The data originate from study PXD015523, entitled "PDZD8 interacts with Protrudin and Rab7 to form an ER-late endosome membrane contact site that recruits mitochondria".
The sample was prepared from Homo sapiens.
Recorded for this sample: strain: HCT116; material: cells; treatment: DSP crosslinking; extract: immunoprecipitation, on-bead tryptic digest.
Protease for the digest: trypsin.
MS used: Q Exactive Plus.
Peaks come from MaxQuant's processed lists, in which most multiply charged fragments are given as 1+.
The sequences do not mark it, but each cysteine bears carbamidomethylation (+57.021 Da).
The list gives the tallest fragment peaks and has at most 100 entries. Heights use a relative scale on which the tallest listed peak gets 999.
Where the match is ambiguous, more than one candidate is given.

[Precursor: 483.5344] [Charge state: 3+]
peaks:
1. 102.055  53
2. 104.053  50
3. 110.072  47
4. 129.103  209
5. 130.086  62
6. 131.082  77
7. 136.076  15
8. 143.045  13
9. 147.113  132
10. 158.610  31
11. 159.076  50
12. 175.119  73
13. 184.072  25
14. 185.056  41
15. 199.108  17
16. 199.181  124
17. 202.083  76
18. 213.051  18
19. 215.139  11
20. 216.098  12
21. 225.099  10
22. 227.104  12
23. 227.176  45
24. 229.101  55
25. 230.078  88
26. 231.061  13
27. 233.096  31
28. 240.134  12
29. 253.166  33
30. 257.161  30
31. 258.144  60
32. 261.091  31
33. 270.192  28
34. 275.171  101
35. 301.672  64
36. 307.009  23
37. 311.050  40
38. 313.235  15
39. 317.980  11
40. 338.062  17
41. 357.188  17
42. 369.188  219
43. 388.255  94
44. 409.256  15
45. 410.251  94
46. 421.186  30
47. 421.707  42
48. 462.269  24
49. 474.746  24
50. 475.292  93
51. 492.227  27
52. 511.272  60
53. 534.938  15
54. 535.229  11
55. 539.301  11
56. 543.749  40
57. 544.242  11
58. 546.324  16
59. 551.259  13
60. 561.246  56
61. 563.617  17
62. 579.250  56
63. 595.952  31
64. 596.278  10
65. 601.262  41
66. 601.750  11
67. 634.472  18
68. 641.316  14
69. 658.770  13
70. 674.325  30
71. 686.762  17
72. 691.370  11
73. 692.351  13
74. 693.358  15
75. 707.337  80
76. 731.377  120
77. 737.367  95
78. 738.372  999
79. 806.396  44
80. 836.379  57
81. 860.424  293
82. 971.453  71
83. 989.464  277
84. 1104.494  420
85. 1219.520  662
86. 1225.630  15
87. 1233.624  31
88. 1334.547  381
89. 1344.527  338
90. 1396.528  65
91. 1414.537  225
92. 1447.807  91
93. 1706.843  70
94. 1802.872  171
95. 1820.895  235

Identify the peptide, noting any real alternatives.
NDDDEEEAARER
Est. probability: 99%

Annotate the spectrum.
y_1	175.119
y_5++	301.672
y_6	731.377
y_7	860.424
y_8	989.464
y_9	1104.494
y_10	1219.520
y_11	1334.547
b_2	230.078
y_6-H2O++	357.188
y_7-H2O++	421.707
y_8-H2O	971.453
y_9-H2O++	543.749
y_9-NH3++	544.242
y_10-H2O++	601.262
y_10-NH3++	601.750
y_11-H2O++	658.770
b_2-NH3	213.051
a_2	202.083
immonium E	102.055

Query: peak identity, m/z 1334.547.
The ion at m/z 1334.547 is y_11, corresponding to the last 11 residues (DDDEEEAARER), charge 1+.